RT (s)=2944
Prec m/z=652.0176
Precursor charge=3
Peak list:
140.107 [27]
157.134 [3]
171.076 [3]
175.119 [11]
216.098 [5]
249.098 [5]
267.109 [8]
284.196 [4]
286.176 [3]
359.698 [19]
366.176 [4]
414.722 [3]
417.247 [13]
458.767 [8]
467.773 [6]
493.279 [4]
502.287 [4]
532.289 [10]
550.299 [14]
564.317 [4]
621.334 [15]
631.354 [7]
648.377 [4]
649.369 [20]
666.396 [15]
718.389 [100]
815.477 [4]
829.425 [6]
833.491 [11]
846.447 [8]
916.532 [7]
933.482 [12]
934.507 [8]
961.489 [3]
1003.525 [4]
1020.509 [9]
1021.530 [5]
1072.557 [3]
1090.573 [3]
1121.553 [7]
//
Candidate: EHVK[Propionyl]VK[Propionyl]TSSQPGFLER, probability 90%
Mods: propionylation on K4 and propionylation on K6
Mass error: -0.5 ppm
Share of listed intensity explained: 80%
Backbone bonds with an ion: 13 of 15
Species: Homo sapiens
Precursor neutral mass: 1953.031 Da
Annotated peaks:
175.12 y1
216.10 int(SQ)
249.10 b2-H2O
267.11 b2
284.20 int(VK[Propionyl])
286.18 int(K[Propionyl]T)
359.70 y6++
366.18 b3
414.72 y7-H2O++
417.25 y3
458.77 b7-H2O++
467.77 b7++
502.29 b8-H2O++
532.29 b4-H2O
550.30 b4
564.32 y4
621.33 y5
631.35 b5-H2O
649.37 b5
718.39 y6
815.48 b6-H2O
829.43 y7-NH3
833.49 b6
846.45 y7
916.53 b7-H2O
933.48 y8
1020.51 y9
1121.55 y10

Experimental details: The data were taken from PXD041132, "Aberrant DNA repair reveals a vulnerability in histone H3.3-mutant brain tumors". The biological material was derived from Homo sapiens. Experimental condition: strain: U2OS; material: cells (histone gel bands from total extract). Protease: trypsin. These are HCD spectra acquired on Q Exactive HF.